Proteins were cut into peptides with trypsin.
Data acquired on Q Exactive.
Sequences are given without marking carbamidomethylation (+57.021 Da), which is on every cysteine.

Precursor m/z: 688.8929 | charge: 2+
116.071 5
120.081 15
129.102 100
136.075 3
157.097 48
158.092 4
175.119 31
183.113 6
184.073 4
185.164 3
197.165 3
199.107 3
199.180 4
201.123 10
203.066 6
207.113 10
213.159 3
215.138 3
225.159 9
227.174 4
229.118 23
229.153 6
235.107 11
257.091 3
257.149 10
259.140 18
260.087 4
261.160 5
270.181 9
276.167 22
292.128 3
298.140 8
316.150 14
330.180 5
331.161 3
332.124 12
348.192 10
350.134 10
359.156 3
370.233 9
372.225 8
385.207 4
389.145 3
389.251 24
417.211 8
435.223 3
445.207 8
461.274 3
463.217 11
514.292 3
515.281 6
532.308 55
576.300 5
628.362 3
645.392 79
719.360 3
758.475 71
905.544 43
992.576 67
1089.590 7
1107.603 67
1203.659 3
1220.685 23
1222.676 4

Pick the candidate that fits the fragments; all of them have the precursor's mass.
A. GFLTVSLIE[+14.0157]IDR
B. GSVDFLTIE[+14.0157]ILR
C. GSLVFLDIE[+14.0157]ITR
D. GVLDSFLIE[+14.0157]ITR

Answer: D
b and y ions matched: 1 for A, 4 for B, 5 for C and 13 for D.

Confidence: 0.90
Explained peaks: 175.119 [y1], 276.167 [y2], 389.251 [y3], 532.308 [y4], 645.392 [y5], 758.475 [y6], 905.544 [y7], 992.576 [y8], 1107.603 [y9], 1220.685 [y10], 157.097 [b2], 270.181 [b3], 385.207 [b4], 158.092 [y1-NH3], 259.140 [y2-NH3], 372.225 [y3-NH3], 514.292 [y4-H2O], 515.281 [y4-NH3], 628.362 [y5-NH3], 1089.590 [y9-H2O], 1203.659 [y10-NH3], 129.102 [a2], 185.164 [internal VL-CO], 199.180 [internal LI-CO], 201.123 [internal LD-CO], 203.066 [internal DS], 207.113 [internal SF-CO], 213.159 [internal VL], 215.138 [internal IT], 227.174 [internal LI], 229.118 [internal LD], 229.153 [internal IE[+14.0157]-CO], 235.107 [internal SF], 257.149 [internal IE[+14.0157]], 261.160 [internal FL], 298.140 [internal LDS-H2O], 316.150 [internal LDS], 330.180 [internal SFL-H2O], 332.124 [internal DSF-H2O], 348.192 [internal SFL], 350.134 [internal DSF], 370.233 [internal LIE[+14.0157]], 461.274 [internal SFLI], 463.217 [internal LDSF], 120.081 [F immonium]